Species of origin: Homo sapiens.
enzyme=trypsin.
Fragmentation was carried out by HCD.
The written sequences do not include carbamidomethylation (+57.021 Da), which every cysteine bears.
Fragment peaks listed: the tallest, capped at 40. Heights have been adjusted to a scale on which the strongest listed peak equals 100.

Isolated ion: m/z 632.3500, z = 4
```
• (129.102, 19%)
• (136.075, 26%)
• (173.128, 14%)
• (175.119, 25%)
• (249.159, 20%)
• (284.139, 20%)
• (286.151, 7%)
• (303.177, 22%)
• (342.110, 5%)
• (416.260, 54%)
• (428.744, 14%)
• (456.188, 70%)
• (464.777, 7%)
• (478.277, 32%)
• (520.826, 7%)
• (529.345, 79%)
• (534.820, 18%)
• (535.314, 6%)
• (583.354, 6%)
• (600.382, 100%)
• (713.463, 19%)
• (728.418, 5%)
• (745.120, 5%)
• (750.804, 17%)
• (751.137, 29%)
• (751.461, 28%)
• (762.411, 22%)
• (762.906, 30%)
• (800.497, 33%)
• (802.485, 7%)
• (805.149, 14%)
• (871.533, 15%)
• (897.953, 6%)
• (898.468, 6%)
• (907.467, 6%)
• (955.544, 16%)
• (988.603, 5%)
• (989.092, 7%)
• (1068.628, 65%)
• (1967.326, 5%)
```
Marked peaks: {"y1": 175.119, "int. PW": 284.139, "y2-NH3": 286.151, "y2": 303.177, "y3": 416.260, "b8++": 428.744, "int. PWGD": 456.188, "b9++": 478.277, "y4": 529.345, "b10++": 534.820, "b11++": 583.354, "y5": 600.382, "y6": 713.463, "b7": 728.418, "b14++": 762.411, "b14++ isotope": 762.906, "y7": 800.497, "y8": 871.533, "b17-H2O++": 897.953, "b9": 955.544, "b10": 1068.628}
Top candidate: IGLIHGHQVIPWGDMASLALLQR selected as M+1 [probable, 90%]
Modified residues: none
Chemical formula: C115H185N33O29S
Intensity explained: 74%
Backbone bonds with an ion: 14 of 22
Protein: Vacuolar protein sorting-associated protein 29 (VPS29, Q9UBQ0)
Residues: 82-104
Measured neutral mass: 2525.371 Da (M+1 peak)
Stretches of unproven order: I1-H7, W12-D14